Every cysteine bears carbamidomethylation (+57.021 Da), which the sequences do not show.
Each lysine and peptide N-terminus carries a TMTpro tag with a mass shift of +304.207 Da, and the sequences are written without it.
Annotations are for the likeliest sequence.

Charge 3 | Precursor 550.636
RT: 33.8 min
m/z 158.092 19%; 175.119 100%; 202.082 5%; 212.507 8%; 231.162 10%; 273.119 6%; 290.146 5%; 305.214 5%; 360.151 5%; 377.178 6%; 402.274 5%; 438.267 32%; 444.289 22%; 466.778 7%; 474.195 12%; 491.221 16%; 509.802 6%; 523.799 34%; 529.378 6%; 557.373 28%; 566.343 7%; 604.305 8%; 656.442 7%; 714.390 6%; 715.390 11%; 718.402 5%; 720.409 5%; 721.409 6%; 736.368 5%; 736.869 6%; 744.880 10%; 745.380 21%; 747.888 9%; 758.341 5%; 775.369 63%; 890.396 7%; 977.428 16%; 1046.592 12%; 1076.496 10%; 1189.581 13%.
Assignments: 175.119: y1 +R | 290.146: y2 +D | 377.178: y3 +S | 491.221: y4 +N | 604.305: y5 +I | 775.369: y7 +GN | 890.396: y8 +D | 977.428: y9 +S | 1076.496: y10 +V | 1189.581: y11 +L | 231.162: b1++ +R | 438.267: b5++ | 466.778: b6++ +G | 1046.592: b7 +N | 523.799: b7++ | 158.092: y1-NH3 | 273.119: y2-NH3 | 360.151: y3-NH3 | 474.195: y4-NH3 | 758.341: y7-NH3 | 557.373: b2-NH3 | 656.442: b3-NH3 | 202.082: int NS | 305.214: tag ion
What it could be:
#1 RLVSDGNINSDR: 0.99
Mods: only the fixed ones
Calculated mass: 1648.8817 Da
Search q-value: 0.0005
Source protein: Spectrin beta chain, non-erythrocytic 1 (Sptbn1, Q62261)
Protein positions: 1234-1245
Species: Mus musculus
Neutral mass: 1648.886 Da
Stretches of unproven order: none

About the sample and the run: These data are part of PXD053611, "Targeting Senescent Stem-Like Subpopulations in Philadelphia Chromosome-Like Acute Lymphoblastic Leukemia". Organism(s): Mus musculus. Cells were lysed, digested, desalted and labelled with TMT16, then pooled. The pool was separated by high-pH HPLC into 40 fractions concatenated to 20. Phosphopeptides were enriched with TiO2 and analysed on a Q Exactive HF. Recorded for this sample: run type: fraction series; material: leukemia cells from xenograft; health: CRLF2-rearranged Ph-like B-cell acute lymphoblastic leukemia; treatment: ruxolitinib in vivo; extract: TiO2 phosphopeptide enrichment; mixed channels: ruxolitinib 0, 3, 7, 28, 56 days in two xenograft models; fraction: 15. Cleaved with trypsin. The mass spectrometer used was Q Exactive HF, with HCD as the fragmentation method.